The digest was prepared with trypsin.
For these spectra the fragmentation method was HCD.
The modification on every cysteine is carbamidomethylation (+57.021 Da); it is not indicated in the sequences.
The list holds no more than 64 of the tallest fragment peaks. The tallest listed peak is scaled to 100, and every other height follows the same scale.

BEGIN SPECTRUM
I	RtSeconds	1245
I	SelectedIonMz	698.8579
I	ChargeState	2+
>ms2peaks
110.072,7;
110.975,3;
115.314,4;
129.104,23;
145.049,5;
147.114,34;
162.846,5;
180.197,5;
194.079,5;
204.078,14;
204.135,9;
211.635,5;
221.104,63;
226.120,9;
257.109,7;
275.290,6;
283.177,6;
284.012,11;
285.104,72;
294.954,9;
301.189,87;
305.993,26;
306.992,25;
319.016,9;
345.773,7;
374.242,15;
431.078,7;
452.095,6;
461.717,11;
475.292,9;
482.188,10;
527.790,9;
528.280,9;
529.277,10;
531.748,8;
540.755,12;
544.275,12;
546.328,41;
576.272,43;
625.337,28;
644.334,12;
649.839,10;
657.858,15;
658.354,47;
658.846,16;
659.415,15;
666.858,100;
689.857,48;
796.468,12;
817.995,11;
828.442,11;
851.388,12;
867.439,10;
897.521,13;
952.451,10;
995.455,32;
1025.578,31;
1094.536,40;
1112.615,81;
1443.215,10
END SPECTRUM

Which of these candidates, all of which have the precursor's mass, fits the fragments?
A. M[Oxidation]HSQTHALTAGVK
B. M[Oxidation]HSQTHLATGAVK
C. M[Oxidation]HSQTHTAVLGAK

Candidate B.

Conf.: 0.99
Fragment matches:
imm. H 110.07
y1-H2O 129.10
y1 147.11
b2-CH4SO 221.10
a2 257.11
b2 285.10
y4 374.24
b8^2 461.72
y5 475.29
b4-H2O 482.19
b10-H2O^2 531.75
b10^2 540.76
y6 546.33
b11^2 576.27
y12^2 625.34
y7 659.42
p-CH4SO^2 666.86
p-H2O^2 689.86
y8 796.47
b7 851.39
y9 897.52
y10 1025.58
y11 1112.62